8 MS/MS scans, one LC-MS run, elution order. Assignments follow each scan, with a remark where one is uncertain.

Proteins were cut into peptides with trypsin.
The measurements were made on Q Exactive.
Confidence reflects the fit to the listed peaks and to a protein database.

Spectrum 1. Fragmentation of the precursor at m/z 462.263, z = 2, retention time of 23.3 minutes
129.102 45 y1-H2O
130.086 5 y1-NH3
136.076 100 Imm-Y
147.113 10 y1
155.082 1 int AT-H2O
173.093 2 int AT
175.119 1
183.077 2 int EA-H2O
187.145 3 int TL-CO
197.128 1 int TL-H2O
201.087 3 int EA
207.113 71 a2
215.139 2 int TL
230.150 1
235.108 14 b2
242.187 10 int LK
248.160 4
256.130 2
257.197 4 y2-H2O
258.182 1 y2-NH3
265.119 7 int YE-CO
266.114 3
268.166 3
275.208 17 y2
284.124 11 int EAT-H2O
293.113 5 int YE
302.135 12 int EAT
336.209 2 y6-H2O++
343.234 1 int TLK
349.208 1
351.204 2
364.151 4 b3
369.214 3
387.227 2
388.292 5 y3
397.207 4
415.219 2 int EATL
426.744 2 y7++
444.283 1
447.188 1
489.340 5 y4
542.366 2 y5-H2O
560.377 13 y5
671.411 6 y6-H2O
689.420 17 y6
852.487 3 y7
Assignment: AYEATLKK
Confidence: confident
Other contenders: none in contention
Formula: C42H70N10O13
Explained intensity: 93%
Bonds covered: 7 of 7

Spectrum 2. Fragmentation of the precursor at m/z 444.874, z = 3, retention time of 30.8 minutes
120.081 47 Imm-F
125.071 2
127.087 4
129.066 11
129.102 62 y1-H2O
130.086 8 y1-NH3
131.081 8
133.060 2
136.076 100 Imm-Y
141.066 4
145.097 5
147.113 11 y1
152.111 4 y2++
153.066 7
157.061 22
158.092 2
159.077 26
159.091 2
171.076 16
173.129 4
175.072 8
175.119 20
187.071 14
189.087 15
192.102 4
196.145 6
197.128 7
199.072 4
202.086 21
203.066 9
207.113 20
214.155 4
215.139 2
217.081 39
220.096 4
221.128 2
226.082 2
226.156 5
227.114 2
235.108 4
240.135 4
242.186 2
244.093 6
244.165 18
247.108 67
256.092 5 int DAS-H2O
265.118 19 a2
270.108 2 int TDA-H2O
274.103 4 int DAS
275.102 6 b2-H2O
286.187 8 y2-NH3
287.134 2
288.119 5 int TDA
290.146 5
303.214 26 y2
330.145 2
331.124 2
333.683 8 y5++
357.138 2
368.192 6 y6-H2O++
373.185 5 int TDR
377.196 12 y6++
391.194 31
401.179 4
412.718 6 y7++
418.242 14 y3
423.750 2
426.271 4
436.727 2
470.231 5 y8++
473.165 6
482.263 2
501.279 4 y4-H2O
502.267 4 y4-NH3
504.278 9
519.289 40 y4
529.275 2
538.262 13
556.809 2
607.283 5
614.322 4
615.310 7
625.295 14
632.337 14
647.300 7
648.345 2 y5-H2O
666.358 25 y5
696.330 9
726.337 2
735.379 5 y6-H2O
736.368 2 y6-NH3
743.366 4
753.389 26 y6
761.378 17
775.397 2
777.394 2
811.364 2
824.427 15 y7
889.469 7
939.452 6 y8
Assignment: EYTDASFTDRK
Confidence: confident
Other contenders: none in contention
Formula: C57H85N15O22
Explained intensity: 46%
Bonds covered: 8 of 10
Further peaks fit a co-eluting peptide: SDQLKEQLSRE/3 at m/z 444.90, with 203.07 b2, 331.12 b3, 391.19 y3, 504.28 y4, 632.34 y5, 761.38 y6, 889.47 y7

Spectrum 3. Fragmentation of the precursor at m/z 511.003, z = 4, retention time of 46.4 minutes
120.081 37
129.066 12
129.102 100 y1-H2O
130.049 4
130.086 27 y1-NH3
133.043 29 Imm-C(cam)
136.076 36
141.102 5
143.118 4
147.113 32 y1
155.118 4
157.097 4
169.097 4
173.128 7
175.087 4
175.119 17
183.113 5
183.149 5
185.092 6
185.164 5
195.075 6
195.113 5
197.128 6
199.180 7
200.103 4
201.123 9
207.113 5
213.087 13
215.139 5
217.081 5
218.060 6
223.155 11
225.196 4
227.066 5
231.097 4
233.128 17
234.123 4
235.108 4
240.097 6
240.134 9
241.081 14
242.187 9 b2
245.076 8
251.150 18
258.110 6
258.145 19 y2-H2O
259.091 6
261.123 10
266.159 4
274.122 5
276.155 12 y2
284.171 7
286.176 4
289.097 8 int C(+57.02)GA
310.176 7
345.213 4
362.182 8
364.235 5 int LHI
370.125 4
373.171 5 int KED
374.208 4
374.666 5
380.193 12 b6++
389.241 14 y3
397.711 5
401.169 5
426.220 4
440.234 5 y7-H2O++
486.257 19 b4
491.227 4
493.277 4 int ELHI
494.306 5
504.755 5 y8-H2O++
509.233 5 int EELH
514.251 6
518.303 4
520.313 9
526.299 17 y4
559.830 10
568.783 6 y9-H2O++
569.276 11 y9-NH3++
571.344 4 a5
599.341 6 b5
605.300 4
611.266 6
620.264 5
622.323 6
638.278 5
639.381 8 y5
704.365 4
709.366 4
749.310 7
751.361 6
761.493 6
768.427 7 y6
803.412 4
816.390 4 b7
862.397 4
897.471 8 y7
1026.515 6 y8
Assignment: LKEDLC(+57.02)GAQEEELHIEK
Confidence: confident
Other contenders: none in contention
Formula: C86H141N23O32S
Explained intensity: 43%
Bonds covered: 13 of 16

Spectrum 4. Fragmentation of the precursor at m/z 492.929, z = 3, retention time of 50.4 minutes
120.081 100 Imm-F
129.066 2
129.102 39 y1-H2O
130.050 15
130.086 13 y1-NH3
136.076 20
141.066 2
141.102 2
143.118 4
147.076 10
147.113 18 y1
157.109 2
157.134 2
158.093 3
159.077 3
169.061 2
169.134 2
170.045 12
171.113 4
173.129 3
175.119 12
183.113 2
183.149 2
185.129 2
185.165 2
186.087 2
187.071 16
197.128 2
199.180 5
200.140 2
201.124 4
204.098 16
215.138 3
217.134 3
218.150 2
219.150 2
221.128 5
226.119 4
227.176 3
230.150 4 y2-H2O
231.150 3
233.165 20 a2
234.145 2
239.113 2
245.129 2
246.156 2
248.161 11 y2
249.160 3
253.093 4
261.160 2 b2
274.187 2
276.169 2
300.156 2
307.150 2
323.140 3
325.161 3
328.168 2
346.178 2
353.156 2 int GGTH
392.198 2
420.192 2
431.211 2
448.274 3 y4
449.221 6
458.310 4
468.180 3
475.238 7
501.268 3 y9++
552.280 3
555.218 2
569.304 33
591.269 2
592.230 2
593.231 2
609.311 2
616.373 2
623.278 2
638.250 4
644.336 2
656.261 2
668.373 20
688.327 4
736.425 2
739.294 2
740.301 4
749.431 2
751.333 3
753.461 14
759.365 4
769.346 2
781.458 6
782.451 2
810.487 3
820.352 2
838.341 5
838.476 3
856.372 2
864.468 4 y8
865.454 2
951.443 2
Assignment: FLGGTHDSTISLTK
Confidence: confident
Other contenders: none in contention
Formula: C65H105N17O22
Explained intensity: 37%
Bonds covered: 6 of 13

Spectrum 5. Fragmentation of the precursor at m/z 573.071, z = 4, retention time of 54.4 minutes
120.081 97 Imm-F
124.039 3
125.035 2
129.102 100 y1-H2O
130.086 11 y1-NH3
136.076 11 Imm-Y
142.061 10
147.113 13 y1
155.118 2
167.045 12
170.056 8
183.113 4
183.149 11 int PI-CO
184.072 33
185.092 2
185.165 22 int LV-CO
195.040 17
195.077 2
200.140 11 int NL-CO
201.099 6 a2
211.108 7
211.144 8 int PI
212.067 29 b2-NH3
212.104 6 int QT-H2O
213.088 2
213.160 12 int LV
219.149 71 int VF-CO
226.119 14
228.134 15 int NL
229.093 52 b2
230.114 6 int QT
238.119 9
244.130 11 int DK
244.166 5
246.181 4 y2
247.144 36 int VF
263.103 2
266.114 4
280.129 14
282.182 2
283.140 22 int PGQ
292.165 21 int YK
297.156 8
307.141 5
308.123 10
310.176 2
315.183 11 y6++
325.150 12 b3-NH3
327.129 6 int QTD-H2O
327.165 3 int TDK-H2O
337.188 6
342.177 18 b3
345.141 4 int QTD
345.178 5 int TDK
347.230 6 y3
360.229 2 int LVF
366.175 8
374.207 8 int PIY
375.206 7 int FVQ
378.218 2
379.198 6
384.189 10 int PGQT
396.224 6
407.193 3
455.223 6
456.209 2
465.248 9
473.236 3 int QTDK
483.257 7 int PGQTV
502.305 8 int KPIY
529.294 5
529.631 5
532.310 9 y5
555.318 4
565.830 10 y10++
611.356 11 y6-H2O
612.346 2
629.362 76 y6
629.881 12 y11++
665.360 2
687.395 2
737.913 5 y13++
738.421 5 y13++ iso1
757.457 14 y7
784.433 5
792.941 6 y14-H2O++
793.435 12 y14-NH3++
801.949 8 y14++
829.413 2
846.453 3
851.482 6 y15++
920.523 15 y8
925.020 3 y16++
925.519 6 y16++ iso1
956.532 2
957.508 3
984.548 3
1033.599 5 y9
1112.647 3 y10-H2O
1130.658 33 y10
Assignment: NNLVFVQTDKPIYKPGQTVK
Confidence: confident
Other contenders: none in contention
Formula: C105H169N27O30
Explained intensity: 78%
Bonds covered: 16 of 19

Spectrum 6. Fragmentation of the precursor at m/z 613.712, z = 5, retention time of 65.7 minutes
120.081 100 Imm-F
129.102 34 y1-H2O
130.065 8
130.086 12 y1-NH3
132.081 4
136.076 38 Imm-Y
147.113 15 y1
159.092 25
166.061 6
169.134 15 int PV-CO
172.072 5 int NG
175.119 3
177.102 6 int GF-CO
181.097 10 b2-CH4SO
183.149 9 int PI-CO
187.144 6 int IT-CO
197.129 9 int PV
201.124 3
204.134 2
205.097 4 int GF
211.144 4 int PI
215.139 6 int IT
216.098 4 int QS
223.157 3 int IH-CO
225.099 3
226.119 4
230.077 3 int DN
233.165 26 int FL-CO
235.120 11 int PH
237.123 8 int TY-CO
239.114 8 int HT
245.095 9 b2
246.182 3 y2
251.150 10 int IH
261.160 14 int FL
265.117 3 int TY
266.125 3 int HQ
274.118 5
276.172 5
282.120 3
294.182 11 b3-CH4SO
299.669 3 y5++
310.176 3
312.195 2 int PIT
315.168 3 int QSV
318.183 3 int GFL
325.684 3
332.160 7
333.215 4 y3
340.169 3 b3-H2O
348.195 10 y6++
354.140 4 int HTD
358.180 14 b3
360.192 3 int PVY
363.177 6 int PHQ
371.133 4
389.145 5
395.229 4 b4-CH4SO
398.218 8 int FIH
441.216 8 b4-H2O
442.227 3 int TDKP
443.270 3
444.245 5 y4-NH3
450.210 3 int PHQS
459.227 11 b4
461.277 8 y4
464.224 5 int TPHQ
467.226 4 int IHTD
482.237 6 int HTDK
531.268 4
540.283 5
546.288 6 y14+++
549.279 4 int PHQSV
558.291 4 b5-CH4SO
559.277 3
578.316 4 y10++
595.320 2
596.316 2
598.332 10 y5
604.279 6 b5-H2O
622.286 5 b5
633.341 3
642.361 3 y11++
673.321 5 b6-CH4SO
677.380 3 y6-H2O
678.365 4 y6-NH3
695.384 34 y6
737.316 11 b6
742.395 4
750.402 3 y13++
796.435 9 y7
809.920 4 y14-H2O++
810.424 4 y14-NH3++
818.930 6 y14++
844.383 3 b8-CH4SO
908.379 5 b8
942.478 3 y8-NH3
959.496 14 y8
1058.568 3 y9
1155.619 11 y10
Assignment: M(+15.99)PITYDNGFLFIHTDKPVYTPHQSVK
Confidence: confident
Other contenders: none in contention
Formula: C142H210N34O40S
Explained intensity: 85%
Bonds covered: 19 of 25

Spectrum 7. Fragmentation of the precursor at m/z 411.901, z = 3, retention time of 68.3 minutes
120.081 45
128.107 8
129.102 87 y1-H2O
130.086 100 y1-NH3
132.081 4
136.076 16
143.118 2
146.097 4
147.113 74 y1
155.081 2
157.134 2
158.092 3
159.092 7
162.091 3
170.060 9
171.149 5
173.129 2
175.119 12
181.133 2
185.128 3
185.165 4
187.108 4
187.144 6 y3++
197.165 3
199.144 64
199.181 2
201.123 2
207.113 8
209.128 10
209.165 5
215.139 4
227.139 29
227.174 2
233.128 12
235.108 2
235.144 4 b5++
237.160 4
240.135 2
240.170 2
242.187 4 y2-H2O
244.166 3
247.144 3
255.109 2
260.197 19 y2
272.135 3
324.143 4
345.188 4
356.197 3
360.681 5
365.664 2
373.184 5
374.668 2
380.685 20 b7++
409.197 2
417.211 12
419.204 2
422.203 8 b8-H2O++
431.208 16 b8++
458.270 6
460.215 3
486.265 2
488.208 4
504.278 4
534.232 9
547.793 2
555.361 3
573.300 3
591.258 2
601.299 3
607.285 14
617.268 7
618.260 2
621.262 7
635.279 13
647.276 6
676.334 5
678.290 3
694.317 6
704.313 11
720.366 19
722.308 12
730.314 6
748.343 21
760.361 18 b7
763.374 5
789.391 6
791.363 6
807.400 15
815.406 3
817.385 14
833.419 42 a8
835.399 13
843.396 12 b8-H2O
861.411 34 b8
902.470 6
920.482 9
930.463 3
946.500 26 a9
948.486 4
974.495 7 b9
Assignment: AALGRMC(+57.02)TIIK
Confidence: likely
Other contenders: none in contention

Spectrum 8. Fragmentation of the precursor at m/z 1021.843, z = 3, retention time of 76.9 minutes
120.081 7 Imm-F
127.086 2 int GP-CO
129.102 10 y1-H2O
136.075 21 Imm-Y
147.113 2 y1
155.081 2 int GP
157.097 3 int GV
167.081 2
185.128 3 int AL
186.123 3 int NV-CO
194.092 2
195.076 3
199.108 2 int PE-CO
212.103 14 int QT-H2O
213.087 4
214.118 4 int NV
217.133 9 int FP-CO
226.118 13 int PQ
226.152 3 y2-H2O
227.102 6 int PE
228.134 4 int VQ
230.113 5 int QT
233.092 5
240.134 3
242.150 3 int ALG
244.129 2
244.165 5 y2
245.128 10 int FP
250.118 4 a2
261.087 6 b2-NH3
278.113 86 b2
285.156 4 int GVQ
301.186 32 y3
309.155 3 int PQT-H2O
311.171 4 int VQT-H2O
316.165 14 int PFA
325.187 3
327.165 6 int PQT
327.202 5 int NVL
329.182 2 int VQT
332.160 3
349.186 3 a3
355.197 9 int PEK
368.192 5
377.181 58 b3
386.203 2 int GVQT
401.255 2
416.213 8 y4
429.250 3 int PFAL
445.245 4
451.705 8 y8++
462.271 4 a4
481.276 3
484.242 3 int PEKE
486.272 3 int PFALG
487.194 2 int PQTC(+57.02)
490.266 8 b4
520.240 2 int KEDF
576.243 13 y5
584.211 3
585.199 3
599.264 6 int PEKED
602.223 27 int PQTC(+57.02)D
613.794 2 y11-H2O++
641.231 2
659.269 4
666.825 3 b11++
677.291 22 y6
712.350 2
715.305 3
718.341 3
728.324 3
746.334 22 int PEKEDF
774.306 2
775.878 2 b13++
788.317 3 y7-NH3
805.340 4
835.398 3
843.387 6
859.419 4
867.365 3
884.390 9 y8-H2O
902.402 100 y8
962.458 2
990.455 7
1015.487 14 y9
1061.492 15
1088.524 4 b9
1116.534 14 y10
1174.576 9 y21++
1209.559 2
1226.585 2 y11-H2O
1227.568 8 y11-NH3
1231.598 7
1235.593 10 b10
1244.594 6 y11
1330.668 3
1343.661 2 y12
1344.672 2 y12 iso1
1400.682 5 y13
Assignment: YNVLPEKEDFPFALGVQTLPQTC(+57.02)DGPK
Confidence: confident
Other contenders: none in contention
Formula: C139H211N33O43S
Explained intensity: 85%
Bonds covered: 20 of 26